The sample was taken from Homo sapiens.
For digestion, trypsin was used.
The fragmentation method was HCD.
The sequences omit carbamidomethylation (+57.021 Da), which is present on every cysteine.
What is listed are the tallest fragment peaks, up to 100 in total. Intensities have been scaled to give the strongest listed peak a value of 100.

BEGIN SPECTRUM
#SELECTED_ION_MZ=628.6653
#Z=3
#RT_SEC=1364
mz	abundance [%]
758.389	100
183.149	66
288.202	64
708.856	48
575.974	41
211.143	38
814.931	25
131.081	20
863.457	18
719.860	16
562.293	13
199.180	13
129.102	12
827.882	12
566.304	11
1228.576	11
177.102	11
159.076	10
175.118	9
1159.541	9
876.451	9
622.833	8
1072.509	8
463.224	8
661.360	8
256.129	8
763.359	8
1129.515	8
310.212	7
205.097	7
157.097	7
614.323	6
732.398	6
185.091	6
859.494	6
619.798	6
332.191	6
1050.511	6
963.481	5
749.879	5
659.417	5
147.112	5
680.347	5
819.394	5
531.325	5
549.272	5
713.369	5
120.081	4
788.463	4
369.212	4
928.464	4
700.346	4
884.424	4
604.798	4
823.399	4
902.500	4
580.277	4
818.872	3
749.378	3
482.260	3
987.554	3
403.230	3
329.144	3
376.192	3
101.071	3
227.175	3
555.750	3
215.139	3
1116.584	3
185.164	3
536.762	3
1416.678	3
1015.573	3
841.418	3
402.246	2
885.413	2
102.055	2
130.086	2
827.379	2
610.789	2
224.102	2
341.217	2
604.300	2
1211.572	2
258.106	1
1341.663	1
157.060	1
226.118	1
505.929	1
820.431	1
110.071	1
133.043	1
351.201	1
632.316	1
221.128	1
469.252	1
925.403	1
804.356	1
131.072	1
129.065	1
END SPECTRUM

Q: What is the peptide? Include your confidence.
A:
* SAPIVGDQEQAEKKDLR (secure)

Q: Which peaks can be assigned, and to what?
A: 101.07 [imm. Q], 102.06 [imm. E], 129.10 [int(VG-CO)], 131.08 [a2], 157.10 [int(VG)], 159.08 [b2], 175.12 [y1], 183.15 [int(PI-CO)], 211.14 [int(PI)], 256.13 [b3], 258.11 [int(QE)], 288.20 [y2], 310.21 [int(PIV)], 329.14 [int(EQA)], 341.22 [a4], 351.20 [b4-H2O], 369.21 [b4], 403.23 [y3], 482.26 [int(PIVGD)], 531.33 [y4], 575.97 [y15(3+)], 614.32 [y10-NH3(2+)], 622.83 [y10(2+)], 659.42 [y5], 680.35 [y11(2+)], 700.35 [y12-NH3(2+)], 708.86 [y12(2+)], 749.38 [y13-H2O(2+)], 749.88 [y13-NH3(2+)], 758.39 [y13(2+)], 788.46 [y6], 814.93 [y14(2+)], 859.49 [y7], 863.46 [y15(2+)], 987.55 [y8], 1341.66 [y11-H2O]